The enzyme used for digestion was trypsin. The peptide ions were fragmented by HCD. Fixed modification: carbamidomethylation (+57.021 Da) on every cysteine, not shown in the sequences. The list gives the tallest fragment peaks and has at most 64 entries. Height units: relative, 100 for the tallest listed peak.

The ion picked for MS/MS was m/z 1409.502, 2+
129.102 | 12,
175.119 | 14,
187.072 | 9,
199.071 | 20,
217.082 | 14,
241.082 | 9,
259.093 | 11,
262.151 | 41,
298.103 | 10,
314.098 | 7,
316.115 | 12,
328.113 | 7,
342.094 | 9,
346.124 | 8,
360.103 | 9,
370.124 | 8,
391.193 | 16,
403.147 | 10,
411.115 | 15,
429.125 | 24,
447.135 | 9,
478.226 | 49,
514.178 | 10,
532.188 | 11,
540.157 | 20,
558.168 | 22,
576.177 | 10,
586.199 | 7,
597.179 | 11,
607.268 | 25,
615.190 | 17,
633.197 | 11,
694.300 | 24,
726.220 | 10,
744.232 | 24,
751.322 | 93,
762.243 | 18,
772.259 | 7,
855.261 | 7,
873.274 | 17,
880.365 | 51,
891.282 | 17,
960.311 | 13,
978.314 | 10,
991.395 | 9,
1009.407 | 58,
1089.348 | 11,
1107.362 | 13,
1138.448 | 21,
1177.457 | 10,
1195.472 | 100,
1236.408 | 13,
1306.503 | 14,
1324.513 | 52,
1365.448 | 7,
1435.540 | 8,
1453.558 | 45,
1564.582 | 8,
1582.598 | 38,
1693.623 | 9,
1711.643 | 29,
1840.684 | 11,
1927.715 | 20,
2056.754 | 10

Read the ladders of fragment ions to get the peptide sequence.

Precursor m/z = 1409.502, charge = 2+, neutral mass = 2816.989 Da.

We read the y series from the C-terminus, starting from water plus a proton (19.018):
y1 175.119: +156.101 = R
y2 262.151: +87.032 = S
y3 391.193: +129.042 = E
y4 478.226: +87.033 = S
y5 607.268: +129.042 = E
y6 694.300: +87.032 = S
y7 751.322: +57.022 = G
y8 880.365: +129.043 = E
y9 1009.407: +129.042 = E
y10 1138.448: +129.041 = E
y11 1195.472: +57.024 = G
y12 1324.513: +129.041 = E
y13 1453.558: +129.045 = E
y14 1582.598: +129.040 = E
y15 1711.643: +129.045 = E
y16 1840.684: +129.041 = E
y17 1927.715: +87.031 = S
y18 2056.754: +129.039 = E
The last y ion falls 761.24 short of MH+, which corresponds to residues left unassigned

The b ions, taken from the N-terminus, build up from a proton (1.007):
b(n) 360.103: +359.096 = residues left unassigned
b(n) 447.135: +87.032 = S
b(n) 576.177: +129.042 = E
b(n) 633.197: +57.020 = G
b(n) 762.243: +129.046 = E
b(n) 891.282: +129.039 = E
b(n) 978.314: +87.032 = S
b(n) 1107.362: +129.048 = E
b(n) 1236.408: +129.046 = E
b(n) 1365.448: +129.040 = E

That gives (359.096 Da)SEGEESEEEEEGEEEGSESESR; these steps do not settle the rest.

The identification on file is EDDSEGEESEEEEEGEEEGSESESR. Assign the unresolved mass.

EDD weighs 359.096, for the gap of 359.096.
Peptide mass: 2816.986 Da (calculated).

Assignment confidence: secure
Peak annotations:
y1 +R	175.119
y2 +S	262.151
y3 +E	391.193
y4 +S	478.226
y5 +E	607.268
y6 +S	694.300
y7 +G	751.322
y8 +E	880.365
y9 +E	1009.407
y10 +E	1138.448
y11 +G	1195.472
y12 +E	1324.513
y13 +E	1453.558
y14 +E	1582.598
y15 +E	1711.643
y16 +E	1840.684
y17 +S	1927.715
y18 +E	2056.754
b3 +EDD	360.103
b4 +S	447.135
b5 +E	576.177
b6 +G	633.197
b7 +E	762.243
b8 +E	891.282
b9 +S	978.314
b10 +E	1107.362
b11 +E	1236.408
b12 +E	1365.448
y9-H2O	991.395
y11-H2O	1177.457
y12-H2O	1306.503
y13-H2O	1435.540
y14-H2O	1564.582
y15-H2O	1693.623
b3-H2O	342.094
b4-H2O	429.125
b5-H2O	558.168
b6-H2O	615.190
b7-H2O	744.232
b8-H2O	873.274
b9-H2O	960.311
b10-H2O	1089.348
a2	217.082
internal EG	187.072
internal EE-H2O	241.082
internal EE	259.093
internal EGE-H2O	298.103
internal EGE	316.115
internal EES-H2O	328.113
internal EES	346.124
internal SEGE	403.147